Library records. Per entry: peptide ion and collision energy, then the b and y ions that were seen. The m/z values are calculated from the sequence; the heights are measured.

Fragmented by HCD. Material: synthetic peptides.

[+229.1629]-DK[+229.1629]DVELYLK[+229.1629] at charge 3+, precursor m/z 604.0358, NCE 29
345.197	4	b1
351.731	4	b2 2+
376.276	25	y1
409.245	100	b3 2+
458.779	19	b4 2+
489.360	26	y2
523.300	54	b5 2+
579.842	60	b6 2+
652.423	26	y3
661.374	52	b7 2+
717.916	18	b8 2+
733.455	14	y8 2+
765.507	20	y4
894.550	14	y5
993.618	40	y6

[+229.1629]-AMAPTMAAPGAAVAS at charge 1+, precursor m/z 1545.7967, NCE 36
301.207	42	b1
432.248	84	b2
503.285	100	b3
572.304	8	y7
600.338	7	b4
643.341	2	y8
701.385	36	b5
832.426	50	b6
903.463	55	b7
974.500	27	b8
1128.574	3	b10
1199.611	3	b11
1270.649	1	b12

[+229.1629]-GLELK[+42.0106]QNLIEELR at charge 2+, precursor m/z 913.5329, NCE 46
175.119	93	y1
287.192	83	b1
288.203	84	y2
400.276	44	b2
417.246	23	y3
527.808	3	b7 2+
529.318	100	b3
546.288	7	y4
584.350	5	b8 2+
642.402	41	b4
772.456	7	y6
812.508	32	b5
886.499	5	y7
940.567	13	b6
1014.558	4	y8
1054.609	14	b7
1167.693	3	b8
1184.663	4	y9
1297.747	6	y10
1426.790	2	y11

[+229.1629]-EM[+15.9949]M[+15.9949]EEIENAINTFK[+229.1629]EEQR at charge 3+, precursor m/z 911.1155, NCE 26
175.119	37	y1
303.178	100	y2
359.213	28	b1
432.220	23	y3
459.764	6	y5 2+
506.248	10	b2
533.298	7	y6 2+
561.263	9	y4
583.822	14	y7 2+
640.843	27	y8 2+
697.385	16	y9 2+
732.904	16	y10 2+
782.326	6	b4
789.925	61	y11 2+
854.447	23	y12 2+
918.521	11	y5
975.510	19	y14 2+
1024.453	14	b6
1040.031	13	y15 2+
1065.589	10	y6
1086.042	7	b14 2+
1113.549	10	y16 2+
1150.563	24	b15 2+
1153.495	13	b7
1166.637	8	y7
1187.067	17	y17 2+
1215.084	58	b16 2+
1279.114	17	b17 2+
1280.680	26	y8
1393.764	7	y9

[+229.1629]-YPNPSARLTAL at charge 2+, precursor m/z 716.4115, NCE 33
203.139	3	y2
304.187	2	y3
393.234	100	b1
490.286	2	b2
508.280	10	b7 2+
520.298	3	y10 2+
564.822	3	b8 2+
573.372	2	y5
604.329	18	b3
615.346	7	b9 2+
644.409	1	y6
650.864	9	b10 2+
731.441	2	y7
788.414	4	b5
828.494	14	y8
859.451	4	b6
942.537	3	y9
1039.589	80	y10

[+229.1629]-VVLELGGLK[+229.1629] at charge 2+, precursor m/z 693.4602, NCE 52
329.239	100	b1
376.276	27	y1
428.307	56	b2
489.360	5	y2
541.391	19	b3
546.381	5	y3
603.403	11	y4
670.434	16	b4
716.487	4	y5
840.539	1	b6
845.529	1	y6

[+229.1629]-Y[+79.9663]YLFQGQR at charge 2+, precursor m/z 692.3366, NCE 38
175.119	100	y1
303.178	14	y2
360.199	39	y3
473.200	51	b1
488.258	29	y4
635.326	25	y5
636.263	50	b2
748.410	14	y6
749.347	77	b3
896.416	37	b4
911.473	19	y7
1024.474	16	b5
1081.496	9	b6
1209.554	15	b7

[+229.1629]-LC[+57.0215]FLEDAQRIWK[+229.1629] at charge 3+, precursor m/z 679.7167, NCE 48
343.254	86	b1
376.276	100	y1
416.274	5	y4 2+
480.303	2	y5 2+
503.285	88	b2
515.822	43	y6 2+
562.355	83	y2
573.335	4	y7 2+
637.856	2	y8 2+
650.353	58	b3
675.439	28	y3
681.856	5	b9 2+
763.437	23	b4
767.933	2	y10 2+
831.540	2	y4
847.948	3	y11 2+
892.480	14	b5
1007.507	32	b6
1030.636	4	y6
1078.544	5	b7
1145.663	2	y7
1206.603	2	b8
1274.705	3	y8
1387.790	2	y9

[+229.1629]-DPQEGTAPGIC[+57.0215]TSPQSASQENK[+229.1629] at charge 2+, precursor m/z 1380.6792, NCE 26
345.197	100	b1
376.276	15	y1
490.319	18	y2
570.308	9	b3
619.361	8	y3
699.351	29	b4
747.420	8	y4
756.373	8	b5
834.452	12	y5
857.420	23	b6
905.489	9	y6
916.954	4	y15 2+
928.457	88	b7
992.521	7	y7
1082.532	3	b9
1195.616	11	b10
1208.584	4	y21 2+
1217.632	20	y9
1304.664	9	y10
1543.726	5	b13
1565.743	4	y12
1832.901	6	y15

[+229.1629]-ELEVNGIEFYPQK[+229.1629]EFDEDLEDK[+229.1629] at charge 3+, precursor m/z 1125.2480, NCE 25
359.213	12	b1
376.276	100	y1
472.297	9	b2
491.303	13	y2
601.339	14	b3
700.408	26	b4
733.429	37	y4
814.451	11	b5
976.007	92	y12 2+
977.499	46	y6
984.556	21	b7
1003.554	21	b13 2+
1057.538	27	y13 2+
1068.075	22	b14 2+
1113.599	25	b8
1131.073	33	y14 2+
1195.594	31	y15 2+
1199.123	90	b16 2+
1239.594	12	y8
1260.667	23	b9
1263.644	16	b17 2+
1280.647	32	y17 2+
1321.157	49	b18 2+
1337.668	27	y18 2+
1387.202	27	y19 2+
1423.731	26	b10
1442.221	12	b20 2+
1451.724	16	y20 2+
1499.734	83	b21 2+
1508.266	15	y21 2+

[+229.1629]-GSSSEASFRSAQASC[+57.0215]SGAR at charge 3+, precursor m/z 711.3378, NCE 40
175.119	92	y1
246.156	7	y2
287.192	12	b1
303.178	10	y3
374.224	11	b2
390.210	17	y4
461.256	18	b3
548.288	33	b4
550.240	16	y5
569.788	25	b9 2+
575.773	5	y11 2+
613.304	6	b10 2+
637.272	38	y6
648.823	14	b11 2+
677.330	100	b5
692.823	6	y13 2+
708.309	55	y7
712.852	43	b12 2+
728.341	60	y14 2+
748.367	85	b6
791.887	31	b14 2+
792.863	11	y15 2+
835.399	61	b7
836.368	55	y8
871.902	14	b15 2+
879.895	10	y17 2+
907.405	47	y9
915.418	15	b16 2+
923.411	12	y18 2+
943.929	32	b17 2+
979.447	39	b18 2+
982.468	15	b8
994.437	91	y10

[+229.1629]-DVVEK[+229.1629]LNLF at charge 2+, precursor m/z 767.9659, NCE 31
279.170	1	y2
345.197	21	b1
444.266	15	b2
515.321	21	b5 2+
543.334	14	b3
571.863	28	b6 2+
628.884	100	b7 2+
672.377	14	b4
685.426	90	b8 2+
863.555	11	y5
992.598	10	y6
1029.635	3	b5
1091.666	12	y7
1142.719	2	b6
1190.735	11	y8

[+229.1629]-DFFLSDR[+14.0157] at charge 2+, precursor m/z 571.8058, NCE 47
189.135	100	y1
304.162	6	y2
345.197	61	b1
391.194	5	y3
492.266	47	b2
504.278	6	y4
639.334	36	b3
651.346	5	y5
752.418	5	b4
798.414	17	y6
839.450	1	b5
954.477	2	b6

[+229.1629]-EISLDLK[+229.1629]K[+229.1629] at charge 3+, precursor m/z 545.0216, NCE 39
359.213	76	b1
367.270	7	y2 2+
376.276	43	y1
423.812	100	y3 2+
472.297	29	b2
481.326	9	y4 2+
537.868	8	y5 2+
559.329	26	b3
581.384	24	y6 2+
629.395	10	b7 2+
637.926	31	y7 2+
672.413	12	b4
733.534	5	y2
787.440	88	b5
846.618	8	y3
900.524	13	b6
961.645	8	y4
1074.729	3	y5
1161.761	7	y6